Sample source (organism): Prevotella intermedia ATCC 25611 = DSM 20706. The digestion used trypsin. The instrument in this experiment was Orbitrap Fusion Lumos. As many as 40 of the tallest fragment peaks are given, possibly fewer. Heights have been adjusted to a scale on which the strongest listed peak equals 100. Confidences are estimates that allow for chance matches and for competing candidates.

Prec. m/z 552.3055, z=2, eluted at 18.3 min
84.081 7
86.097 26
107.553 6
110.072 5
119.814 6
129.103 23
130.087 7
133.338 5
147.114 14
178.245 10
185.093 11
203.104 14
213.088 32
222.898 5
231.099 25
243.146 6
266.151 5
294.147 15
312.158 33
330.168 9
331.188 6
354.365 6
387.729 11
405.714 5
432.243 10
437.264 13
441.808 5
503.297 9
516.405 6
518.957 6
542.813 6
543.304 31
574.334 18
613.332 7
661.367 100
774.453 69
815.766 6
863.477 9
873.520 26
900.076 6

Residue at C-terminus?
Lysine, i.e. K.

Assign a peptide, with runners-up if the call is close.
ETVLSANNKK, confident

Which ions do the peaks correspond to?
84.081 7 imm. K-NH3
86.097 26 imm. L/I
107.553 6 n/a
110.072 5 n/a
119.814 6 n/a
129.103 23 y1-H2O
130.087 7 y1-NH3
133.338 5 n/a
147.114 14 y1
178.245 10 n/a
185.093 11 n/a
203.104 14 a2
213.088 32 b2-H2O
222.898 5 n/a
231.099 25 b2
243.146 6 int(NK)
266.151 5 n/a
294.147 15 n/a
312.158 33 b3-H2O
330.168 9 b3
331.188 6 y6++
354.365 6 n/a
387.729 11 y7++
405.714 5 n/a
432.243 10 n/a
437.264 13 y8++
441.808 5 n/a
503.297 9 y4
516.405 6 n/a
518.957 6 n/a
542.813 6 n/a
543.304 31 p-H2O++
574.334 18 y5
613.332 7 n/a
661.367 100 y6
774.453 69 y7
815.766 6 n/a
863.477 9 n/a
873.520 26 y8
900.076 6 n/a